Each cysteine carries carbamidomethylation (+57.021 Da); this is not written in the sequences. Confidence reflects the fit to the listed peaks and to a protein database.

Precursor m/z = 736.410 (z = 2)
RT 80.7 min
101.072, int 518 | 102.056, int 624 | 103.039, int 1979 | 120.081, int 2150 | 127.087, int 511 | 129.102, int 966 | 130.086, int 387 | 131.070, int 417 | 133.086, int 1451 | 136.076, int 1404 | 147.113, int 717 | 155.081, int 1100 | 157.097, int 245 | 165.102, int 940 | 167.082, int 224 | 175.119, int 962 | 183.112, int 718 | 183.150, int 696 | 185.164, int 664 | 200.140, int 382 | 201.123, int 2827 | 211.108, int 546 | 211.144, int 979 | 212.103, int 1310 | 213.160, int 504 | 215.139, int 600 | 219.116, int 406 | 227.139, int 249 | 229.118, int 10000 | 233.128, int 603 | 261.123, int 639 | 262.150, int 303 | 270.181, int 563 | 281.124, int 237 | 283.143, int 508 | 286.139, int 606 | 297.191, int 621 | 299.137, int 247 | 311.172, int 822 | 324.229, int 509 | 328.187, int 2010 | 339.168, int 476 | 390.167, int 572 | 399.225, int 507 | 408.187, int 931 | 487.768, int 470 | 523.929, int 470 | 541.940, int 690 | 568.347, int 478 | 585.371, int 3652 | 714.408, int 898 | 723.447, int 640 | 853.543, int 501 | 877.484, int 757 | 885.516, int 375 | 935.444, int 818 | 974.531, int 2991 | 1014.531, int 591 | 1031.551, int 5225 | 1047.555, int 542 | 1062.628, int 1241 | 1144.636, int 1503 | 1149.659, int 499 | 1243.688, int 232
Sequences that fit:
1. VEVLGPYEPLLSR - very high
Modifications: none | Elemental formula: C68H110N16O20 | Source protein: Reticulophagy regulator 3 (RETREG3, Q86VR2) | Residues: 43-55 | Precursor neutral mass: 1470.805 Da | Residues whose order the peaks leave open: V1-E2, P9-L11
What each peak is:
y1 +R	175.12
y2 +S	262.15
y5 +PLL	585.37
y6 +E	714.41
y7 +Y	877.48
y8 +P	974.53
y8++	487.77
y9 +G	1031.55
y10 +L	1144.64
b2 +VE	229.12
b3 +V	328.19
y5-NH3	568.35
y9-NH3	1014.53
b2-H2O	211.11
a2	201.12
GP-CO internal	127.09
GP internal	155.08
PL-CO internal	183.15
VL-CO internal	185.16
PL internal	211.14
VL internal	213.16
PY-CO internal	233.13
PY internal	261.12
VLG internal	270.18
PLL internal	324.23
PYE internal	390.17
EVLG internal	399.23
immonium E	102.06
immonium Y	136.08

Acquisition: This one is from Homo sapiens. Conditions of this sample: material: primary macrophages; treatment: uninfected; time: 6 h; extract: phosphopeptide enrichment (iron affinity); method: Q Exactive positive DDA top10 HCD, 110 min gradient. The method of fragmentation was HCD.